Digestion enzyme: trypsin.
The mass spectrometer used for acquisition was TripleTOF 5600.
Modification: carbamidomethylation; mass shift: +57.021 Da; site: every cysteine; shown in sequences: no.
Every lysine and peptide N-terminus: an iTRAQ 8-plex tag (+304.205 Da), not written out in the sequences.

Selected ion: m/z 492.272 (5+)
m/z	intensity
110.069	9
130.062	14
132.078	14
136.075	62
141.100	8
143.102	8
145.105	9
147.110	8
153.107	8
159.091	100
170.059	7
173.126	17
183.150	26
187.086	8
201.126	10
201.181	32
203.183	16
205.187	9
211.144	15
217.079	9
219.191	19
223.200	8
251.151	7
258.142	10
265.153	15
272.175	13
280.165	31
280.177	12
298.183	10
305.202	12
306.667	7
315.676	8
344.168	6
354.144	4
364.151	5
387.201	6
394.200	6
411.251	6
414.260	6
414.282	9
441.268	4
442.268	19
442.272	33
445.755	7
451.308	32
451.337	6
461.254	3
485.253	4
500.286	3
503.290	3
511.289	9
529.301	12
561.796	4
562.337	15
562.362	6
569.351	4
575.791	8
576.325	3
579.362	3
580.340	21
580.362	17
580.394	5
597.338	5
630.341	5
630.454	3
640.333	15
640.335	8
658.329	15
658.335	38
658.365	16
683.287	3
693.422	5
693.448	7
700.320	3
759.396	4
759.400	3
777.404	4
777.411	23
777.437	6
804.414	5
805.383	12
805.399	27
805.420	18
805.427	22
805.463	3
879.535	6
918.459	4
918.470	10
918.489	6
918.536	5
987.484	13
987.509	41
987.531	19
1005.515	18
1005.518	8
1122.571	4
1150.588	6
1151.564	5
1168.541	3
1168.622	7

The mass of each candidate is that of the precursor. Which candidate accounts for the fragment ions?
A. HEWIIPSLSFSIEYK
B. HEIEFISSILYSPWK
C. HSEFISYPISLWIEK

C
Count the b and y ions that match: 2 for A, 3 for B and 12 for C.

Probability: 99%
Fragment matches:
110.069  H immonium
136.075  Y immonium
159.091  W immonium
265.153  b2^2+
364.151  internal SEF
387.201  internal SLW
394.200  b4-H2O^2+
414.282  a1
442.272  b1
451.308  y1
500.286  internal ISLW
511.289  b2-H2O
529.301  b2
562.362  y2-H2O
575.791  b7-H2O^2+
580.362  y2
597.338  internal PISLW
630.341  a3
640.335  b3-H2O
658.335  b3
693.448  y3
777.411  a4
805.420  b4
879.535  y4
918.489  b5
987.531  b6-H2O
1005.518  b6
1150.588  b7-H2O
1168.622  b7